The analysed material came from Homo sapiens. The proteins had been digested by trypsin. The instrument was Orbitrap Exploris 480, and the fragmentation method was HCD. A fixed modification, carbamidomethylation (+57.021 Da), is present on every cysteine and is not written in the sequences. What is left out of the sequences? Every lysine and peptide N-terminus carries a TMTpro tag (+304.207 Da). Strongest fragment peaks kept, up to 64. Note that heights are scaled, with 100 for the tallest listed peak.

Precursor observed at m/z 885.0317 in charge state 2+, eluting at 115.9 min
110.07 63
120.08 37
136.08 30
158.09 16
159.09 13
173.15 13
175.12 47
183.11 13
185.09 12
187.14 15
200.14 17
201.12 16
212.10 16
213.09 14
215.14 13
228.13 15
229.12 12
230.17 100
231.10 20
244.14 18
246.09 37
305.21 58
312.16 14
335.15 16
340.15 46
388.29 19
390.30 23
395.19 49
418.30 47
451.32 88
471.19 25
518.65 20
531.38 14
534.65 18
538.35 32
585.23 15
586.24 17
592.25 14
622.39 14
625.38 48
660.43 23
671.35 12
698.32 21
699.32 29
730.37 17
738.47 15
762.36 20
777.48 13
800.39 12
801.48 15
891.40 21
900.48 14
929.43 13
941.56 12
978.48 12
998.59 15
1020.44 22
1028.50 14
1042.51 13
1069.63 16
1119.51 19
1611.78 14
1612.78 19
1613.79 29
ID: ILELESSLEK
Certainty: probable
Lower-ranked matches: none close
PTMs: only the fixed ones | Elemental formula: C67[13C]14H139N13[15N]4O25 | Calculated mass: 1768.0479 Da | Bonds covered: 4 of 9 | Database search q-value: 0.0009 | From protein: Golgin subfamily A member 4 (GOLGA4, Q13439) | Location: 569-578 | Protein's organism: Homo sapiens | Observed mass: 1768.049 Da
Assigned peaks: 451.32 (y1), 305.21 (intact tag), 418.30 (b1), 660.43 (b3), 390.30 (a1), 531.38 (b2)
Looks chimeric with: KKM(ox)DADLSQLQTEVEEAVQECR (4+, m/z 884.72): 175.12 (y1), 335.15 (y2), 592.25 (y4), 762.36 (y6), 891.40 (y7), 1020.44 (y8), 1119.51 (y9)